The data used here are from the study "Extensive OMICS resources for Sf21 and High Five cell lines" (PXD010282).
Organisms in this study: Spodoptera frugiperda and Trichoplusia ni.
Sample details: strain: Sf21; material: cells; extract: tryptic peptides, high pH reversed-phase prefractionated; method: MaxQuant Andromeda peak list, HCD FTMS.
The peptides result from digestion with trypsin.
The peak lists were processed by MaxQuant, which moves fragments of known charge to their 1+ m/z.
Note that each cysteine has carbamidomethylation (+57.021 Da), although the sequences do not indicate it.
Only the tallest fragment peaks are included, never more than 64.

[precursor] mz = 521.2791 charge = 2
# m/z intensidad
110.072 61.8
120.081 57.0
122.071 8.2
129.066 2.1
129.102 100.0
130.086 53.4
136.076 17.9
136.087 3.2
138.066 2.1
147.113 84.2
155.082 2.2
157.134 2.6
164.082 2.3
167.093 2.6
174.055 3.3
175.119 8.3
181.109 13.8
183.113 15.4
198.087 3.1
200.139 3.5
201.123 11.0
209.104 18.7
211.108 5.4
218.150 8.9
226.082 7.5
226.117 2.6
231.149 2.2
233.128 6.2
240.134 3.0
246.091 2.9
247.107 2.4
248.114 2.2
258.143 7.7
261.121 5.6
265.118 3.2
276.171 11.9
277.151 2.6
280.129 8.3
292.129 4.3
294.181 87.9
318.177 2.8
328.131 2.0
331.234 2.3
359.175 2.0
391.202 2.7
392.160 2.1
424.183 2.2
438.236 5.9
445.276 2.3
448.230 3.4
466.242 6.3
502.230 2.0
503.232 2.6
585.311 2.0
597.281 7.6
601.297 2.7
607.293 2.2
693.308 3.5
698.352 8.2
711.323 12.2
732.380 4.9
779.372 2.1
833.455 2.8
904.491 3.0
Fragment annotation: 147.11 [y1] | 218.15 [y2] | 331.23 [y3] | 445.28 [y4] | 833.46 [y8] | 904.49 [y9] | 209.10 [b2] | 466.24 [b5] | 597.28 [b6] | 711.32 [b7] | 448.23 [b9++] | 129.10 [y1-H2O] | 130.09 [y1-NH3] | 200.14 [y2-H2O] | 201.12 [y2-NH3] | 248.11 [b3-H2O] | 693.31 [b7-H2O] | 181.11 [a2] | 129.07 [int. AG] | 240.13 [int. GSL-H2O] | 246.09 [int. MN] | 258.14 [int. GSL] | 359.18 [int. LMN] | 110.07 [H immonium]
Possible peptides:
1) HAGSLMNLAK [0.99]
Modifications: none; Elemental formula: C44H76N14O13S; Precursor mass error: -0.1 ppm; Bonds covered: 7 of 9; Cleavage: one end was not made by the enzyme